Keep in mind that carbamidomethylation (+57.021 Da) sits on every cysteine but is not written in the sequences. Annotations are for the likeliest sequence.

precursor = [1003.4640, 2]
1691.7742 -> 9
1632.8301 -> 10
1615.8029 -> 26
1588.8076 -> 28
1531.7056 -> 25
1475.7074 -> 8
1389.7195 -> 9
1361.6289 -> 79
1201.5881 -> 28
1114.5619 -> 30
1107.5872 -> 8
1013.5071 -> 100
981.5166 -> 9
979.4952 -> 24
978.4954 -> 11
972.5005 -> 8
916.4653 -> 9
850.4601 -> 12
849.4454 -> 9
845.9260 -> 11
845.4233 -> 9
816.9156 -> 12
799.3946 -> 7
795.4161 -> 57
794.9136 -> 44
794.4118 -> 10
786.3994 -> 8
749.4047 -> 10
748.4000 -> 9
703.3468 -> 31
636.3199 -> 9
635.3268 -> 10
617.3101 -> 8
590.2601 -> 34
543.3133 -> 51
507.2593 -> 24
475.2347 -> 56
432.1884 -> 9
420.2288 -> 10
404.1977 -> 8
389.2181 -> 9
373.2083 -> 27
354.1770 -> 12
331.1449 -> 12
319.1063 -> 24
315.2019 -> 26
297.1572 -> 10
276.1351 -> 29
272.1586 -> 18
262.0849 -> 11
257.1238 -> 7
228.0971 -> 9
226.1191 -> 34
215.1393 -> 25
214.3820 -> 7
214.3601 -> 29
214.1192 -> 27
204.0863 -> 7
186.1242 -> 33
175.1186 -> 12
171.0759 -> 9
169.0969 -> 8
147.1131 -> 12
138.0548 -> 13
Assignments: y1 = 147.1131, PA internal = 169.0969, a2 = 186.1242, b2 = 214.1192, TC internal = 262.0849, b3-H2O = 297.1572, y3 = 315.2019, TCG internal = 319.1063, CGI internal = 331.1449, y4 = 475.2347, y9++ = 507.2593, y5 = 590.2601, y6 = 703.3468, y8 = 916.4653, y9 = 1013.5071, y10 = 1114.5619, y11 = 1201.5881, y12 = 1361.6289, b14 = 1531.7056, y15 = 1691.7742
Possible peptides: {"NVTCGICSTPNVIDCPAK": "confident, 99%"}
Modifications: only the fixed ones | Chemical formula: C81H136N24O29S3 | Matched intensity: 46% | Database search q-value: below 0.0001 | From protein: NACHT domain-containing protein (DPMN_184236, A0A9D4I4D2) | Taxon: Dreissena polymorpha | Observed mass: 2004.913 Da | Order taken from the database: N1-V2, C4-I6, N11-V12, P16-A17

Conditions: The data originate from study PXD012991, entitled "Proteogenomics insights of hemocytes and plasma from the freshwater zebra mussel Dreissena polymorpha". Sample organism: Dreissena polymorpha. enzyme=trypsin. Mass spectrometer: Q Exactive.